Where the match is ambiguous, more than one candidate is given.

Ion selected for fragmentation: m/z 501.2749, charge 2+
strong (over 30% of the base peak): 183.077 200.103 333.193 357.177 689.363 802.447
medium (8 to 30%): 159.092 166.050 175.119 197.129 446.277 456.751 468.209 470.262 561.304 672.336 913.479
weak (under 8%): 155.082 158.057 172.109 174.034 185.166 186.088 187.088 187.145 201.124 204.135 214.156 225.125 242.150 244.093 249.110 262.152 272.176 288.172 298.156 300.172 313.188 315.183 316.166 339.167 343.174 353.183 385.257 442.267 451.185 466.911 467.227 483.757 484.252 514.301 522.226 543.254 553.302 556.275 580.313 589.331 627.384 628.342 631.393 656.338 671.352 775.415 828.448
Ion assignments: y2 at 333.193 | y3 at 446.277 | y4 at 561.304 | y5 at 689.363 | y6 at 802.447 | b2 at 200.103 | b3 at 313.188 | b5 at 556.275 | y2-H2O at 315.183 | y2-NH3 at 316.166 | y5-H2O at 671.352 | y5-NH3 at 672.336 | y7-NH3 at 913.479 | y7-H2O^2+ at 456.751 | b2-NH3 at 183.077 | a2 at 172.109 | int. QL-CO at 214.156 | int. QL at 242.150 | int. QD at 244.093 | int. IW-CO at 272.176 | int. IW at 300.172 | int. LQD at 357.177 | int. LQDI at 470.262 | int. QDIW at 543.254 | immonium W at 159.092
Best hit: AQLQDIWK
Confidence in the match: 99%
Modified residues: none; Elemental formula: C46H72N12O13; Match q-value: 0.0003; Protein match: Uncharacterized protein (CHLRE_06g292100v5, A0A2K3DQC4); Protein positions: 120-127

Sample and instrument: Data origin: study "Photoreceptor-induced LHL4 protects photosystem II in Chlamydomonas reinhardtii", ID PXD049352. Taxon: Chlamydomonas reinhardtii. Protease: trypsin. Acquired on Orbitrap Exploris 480.